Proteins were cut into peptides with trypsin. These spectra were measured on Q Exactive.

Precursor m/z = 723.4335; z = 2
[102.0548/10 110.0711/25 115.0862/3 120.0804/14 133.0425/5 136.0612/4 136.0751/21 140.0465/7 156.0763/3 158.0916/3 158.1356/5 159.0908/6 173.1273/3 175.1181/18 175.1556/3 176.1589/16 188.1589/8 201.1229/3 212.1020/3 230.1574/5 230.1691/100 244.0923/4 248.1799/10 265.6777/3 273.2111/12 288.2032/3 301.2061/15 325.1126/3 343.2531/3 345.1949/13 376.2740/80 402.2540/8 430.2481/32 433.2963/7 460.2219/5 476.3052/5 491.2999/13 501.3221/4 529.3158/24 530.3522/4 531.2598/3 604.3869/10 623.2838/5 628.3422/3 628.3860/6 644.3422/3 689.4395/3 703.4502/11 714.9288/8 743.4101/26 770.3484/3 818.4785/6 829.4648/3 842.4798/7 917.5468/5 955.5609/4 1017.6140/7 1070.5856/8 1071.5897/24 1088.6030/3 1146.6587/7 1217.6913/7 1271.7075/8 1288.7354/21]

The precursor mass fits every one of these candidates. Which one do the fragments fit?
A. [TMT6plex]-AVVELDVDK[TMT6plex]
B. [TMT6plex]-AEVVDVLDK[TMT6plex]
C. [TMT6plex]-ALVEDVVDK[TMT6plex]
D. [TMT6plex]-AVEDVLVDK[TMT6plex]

Option B, [TMT6plex]-AEVVDVLDK[TMT6plex]. A count of matched b and y ions gives 7 for A, 14 for B, 6 for C and 10 for D.

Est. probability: 99%
Marked peaks:
* 102.0548 = imm E
* 230.1691 = cleaved tag
* 273.2111 = a_1
* 301.2061 = b_1
* 376.2740 = y_1
* 402.2540 = a_2
* 430.2481 = b_2
* 491.2999 = y_2
* 501.3221 = a_3
* 529.3158 = b_3
* 604.3869 = y_3
* 628.3860 = b_4
* 703.4502 = y_4
* 743.4101 = b_5
* 818.4785 = y_5
* 842.4798 = b_6
* 917.5468 = y_6
* 955.5609 = b_7
* 1070.5856 = b_8